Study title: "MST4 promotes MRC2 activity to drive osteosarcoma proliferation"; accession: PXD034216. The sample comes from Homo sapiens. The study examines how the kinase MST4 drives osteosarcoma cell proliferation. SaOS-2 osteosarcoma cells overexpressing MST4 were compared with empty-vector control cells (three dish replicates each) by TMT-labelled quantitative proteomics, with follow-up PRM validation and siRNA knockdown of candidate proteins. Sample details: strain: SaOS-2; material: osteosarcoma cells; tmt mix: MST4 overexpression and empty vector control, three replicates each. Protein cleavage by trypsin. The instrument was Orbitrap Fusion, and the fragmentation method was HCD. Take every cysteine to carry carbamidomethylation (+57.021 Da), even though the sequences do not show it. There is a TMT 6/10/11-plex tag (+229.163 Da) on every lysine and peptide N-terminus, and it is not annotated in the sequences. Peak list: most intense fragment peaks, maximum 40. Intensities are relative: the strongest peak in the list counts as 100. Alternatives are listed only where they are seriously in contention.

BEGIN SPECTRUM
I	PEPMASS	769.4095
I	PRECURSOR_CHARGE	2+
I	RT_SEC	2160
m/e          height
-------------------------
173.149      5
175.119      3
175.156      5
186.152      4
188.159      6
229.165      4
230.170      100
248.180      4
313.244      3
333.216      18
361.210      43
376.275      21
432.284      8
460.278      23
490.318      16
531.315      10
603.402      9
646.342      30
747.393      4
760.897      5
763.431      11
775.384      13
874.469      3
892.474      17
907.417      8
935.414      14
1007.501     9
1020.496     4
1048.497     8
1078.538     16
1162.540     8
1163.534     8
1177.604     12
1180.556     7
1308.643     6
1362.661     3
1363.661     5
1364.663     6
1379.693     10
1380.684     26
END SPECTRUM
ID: MVADECLNK (99%)
PTMs: only the fixed ones; Molecular formula: C59[13C]8H114N14[15N]2O20S2; Calculated monoisotopic mass: 1536.8046 Da; Share of listed intensity explained: 80%; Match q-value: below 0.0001; Protein: Huntingtin (HTT, P42858); Location: 145-153; Protein's organism: Homo sapiens; Order not shown by the fragments: none
Labelled peaks: cleaved tag 230.17, b1 361.21, b4 646.34, b2 460.28, y1 376.28, a1 333.22, y5 892.47, y7 1078.54, y2 490.32, b6 935.41, b5 775.38, y8 1177.60, y4 763.43, b3 531.32, y6 1007.50, y3 603.40, a2 432.28, b8 isotope 1163.53, b7 1048.50, a6 907.42, b8 1162.54, precursor-NH3++ 760.90, a5 747.39, y5-H2O 874.47